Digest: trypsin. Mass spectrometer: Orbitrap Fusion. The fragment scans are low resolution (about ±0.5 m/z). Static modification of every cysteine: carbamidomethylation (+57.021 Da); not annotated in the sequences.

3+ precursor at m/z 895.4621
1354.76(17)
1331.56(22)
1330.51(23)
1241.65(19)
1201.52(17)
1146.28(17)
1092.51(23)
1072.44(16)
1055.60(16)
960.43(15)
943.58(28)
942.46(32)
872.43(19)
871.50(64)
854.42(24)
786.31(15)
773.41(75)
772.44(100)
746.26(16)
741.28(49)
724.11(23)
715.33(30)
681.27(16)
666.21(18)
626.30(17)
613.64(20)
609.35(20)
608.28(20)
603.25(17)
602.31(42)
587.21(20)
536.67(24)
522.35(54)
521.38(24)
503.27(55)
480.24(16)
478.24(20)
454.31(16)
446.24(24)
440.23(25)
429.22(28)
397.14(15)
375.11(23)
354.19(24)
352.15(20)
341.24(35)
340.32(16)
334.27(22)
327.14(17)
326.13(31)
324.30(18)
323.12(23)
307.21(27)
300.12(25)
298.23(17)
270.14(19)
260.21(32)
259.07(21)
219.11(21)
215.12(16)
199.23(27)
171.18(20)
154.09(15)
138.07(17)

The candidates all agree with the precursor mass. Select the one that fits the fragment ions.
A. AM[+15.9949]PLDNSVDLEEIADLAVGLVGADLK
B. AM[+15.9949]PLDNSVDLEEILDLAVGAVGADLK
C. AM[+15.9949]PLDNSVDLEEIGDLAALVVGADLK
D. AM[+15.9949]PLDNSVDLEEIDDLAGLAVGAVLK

AM[+15.9949]PLDNSVDLEEIADLAVGLVGADLK (A).

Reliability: very strong
Matched peaks: 219.11 -> b(2), 260.21 -> y(2), 375.11 -> y(3), 429.22 -> b(4), 446.24 -> y(4), 503.27 -> y(5), 602.31 -> y(6), 603.25 -> y(6)+i, 715.33 -> y(7), 772.44 -> y(8), 854.42 -> y(17)-H2O^2 or y(9)-NH3, 871.50 -> y(9), 872.43 -> y(9)+i, 942.46 -> y(10), 1055.60 -> y(11), 1072.44 -> b(10), 1201.52 -> b(11), 1241.65 -> y(13), 1330.51 -> b(12), 1331.56 -> b(12)+i, 1354.76 -> y(14)